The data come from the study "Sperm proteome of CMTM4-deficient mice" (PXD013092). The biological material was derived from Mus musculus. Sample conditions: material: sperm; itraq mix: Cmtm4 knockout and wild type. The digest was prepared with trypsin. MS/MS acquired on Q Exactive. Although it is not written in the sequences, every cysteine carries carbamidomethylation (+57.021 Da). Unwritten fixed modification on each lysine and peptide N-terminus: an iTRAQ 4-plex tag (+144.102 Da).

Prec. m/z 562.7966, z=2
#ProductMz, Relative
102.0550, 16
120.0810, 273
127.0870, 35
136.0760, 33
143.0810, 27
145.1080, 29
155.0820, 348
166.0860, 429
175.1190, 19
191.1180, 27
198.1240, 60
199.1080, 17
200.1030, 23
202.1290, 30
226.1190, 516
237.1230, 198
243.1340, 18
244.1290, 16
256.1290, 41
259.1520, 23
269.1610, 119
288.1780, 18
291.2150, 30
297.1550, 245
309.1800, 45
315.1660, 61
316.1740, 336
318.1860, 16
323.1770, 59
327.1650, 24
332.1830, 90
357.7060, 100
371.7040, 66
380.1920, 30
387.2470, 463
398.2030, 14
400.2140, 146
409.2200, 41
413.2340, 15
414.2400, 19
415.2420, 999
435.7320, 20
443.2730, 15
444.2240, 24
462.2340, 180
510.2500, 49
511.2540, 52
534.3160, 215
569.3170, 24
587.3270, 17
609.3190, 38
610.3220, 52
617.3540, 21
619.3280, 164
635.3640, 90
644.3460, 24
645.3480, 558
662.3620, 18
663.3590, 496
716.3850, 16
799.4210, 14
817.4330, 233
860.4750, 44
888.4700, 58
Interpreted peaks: 166.0860 = y(1) +F; 237.1230 = y(2) +A; 462.2340 = y(5) +PGA; 202.1290 = b(1) +G; 259.1520 = b(2) +G; 316.1740 = b(3) +G; 415.2420 = b(4) +V; 663.3590 = b(6) +FT; 817.4330 = b(8) +PG; 888.4700 = b(9) +A; 645.3480 = b(6)-H2O; 799.4210 = b(8)-H2O; 288.1780 = a(3); 387.2470 = a(4); 635.3640 = a(6); 860.4750 = a(9); 127.0870 = int(PG-CO); 143.0810 = int(AA); 155.0820 = int(PG); 199.1080 = int(TP); 200.1030 = int(GAA); 226.1190 = int(PGA); 256.1290 = int(TPG); 297.1550 = int(PGAA); 327.1650 = int(TPGA); 120.0810 = immonium F; 145.1080 = intact tag
Ranking:
  GGGVFTPGAAF 0.99
Modifications: only the fixed ones
Chemical formula: C50[13C]3H77N12[15N]O14
Theoretical neutral mass: 1123.5784 Da
Precursor error: +0.2 ppm
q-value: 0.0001
Protein's organism: Mus musculus
Termini: one end was not made by the enzyme
Stretches of unproven order: F5-T6, P7-G8